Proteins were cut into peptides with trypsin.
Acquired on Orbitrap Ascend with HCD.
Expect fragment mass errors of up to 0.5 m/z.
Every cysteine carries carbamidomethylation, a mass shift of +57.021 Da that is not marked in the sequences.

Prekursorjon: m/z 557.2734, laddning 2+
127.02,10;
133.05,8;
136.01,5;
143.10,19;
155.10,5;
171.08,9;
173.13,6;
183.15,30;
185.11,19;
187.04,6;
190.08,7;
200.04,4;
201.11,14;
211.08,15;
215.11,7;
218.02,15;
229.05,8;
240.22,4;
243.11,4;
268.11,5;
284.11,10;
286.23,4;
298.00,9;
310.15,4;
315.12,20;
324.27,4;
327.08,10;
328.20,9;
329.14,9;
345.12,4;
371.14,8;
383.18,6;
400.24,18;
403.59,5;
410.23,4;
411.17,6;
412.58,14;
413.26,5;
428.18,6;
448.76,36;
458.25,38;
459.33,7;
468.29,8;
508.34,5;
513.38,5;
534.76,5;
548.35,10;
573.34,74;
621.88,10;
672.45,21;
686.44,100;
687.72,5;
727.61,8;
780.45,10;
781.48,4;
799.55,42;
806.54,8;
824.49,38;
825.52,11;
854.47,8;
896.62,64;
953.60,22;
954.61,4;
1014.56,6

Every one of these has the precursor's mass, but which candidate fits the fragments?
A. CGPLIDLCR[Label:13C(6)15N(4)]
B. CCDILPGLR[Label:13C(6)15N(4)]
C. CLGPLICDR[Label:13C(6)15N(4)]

A, sequence CGPLIDLCR[Label:13C(6)15N(4)].

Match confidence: almost certain, 99%
Explained peaks: {"y1 +R[Label:13C(6)15N(4)]": 185.11, "y2 +C": 345.12, "y3 +L": 458.25, "y4 +D": 573.34, "y5 +I": 686.44, "y6 +L": 799.55, "y7 +P": 896.62, "y7^2+": 448.76, "y8 +G": 953.60, "b2 +CG": 218.02, "b3 +P": 315.12, "b4 +L": 428.18, "y2-H2O": 327.08, "b2-H2O": 200.04, "b4-H2O": 410.23, "a1": 133.05, "a2": 190.08, "a5": 513.38, "y6^2+ or a4": 400.24, "prec-H2O^2+": 548.35, "y3 13C": 459.33, "y8 13C": 954.61}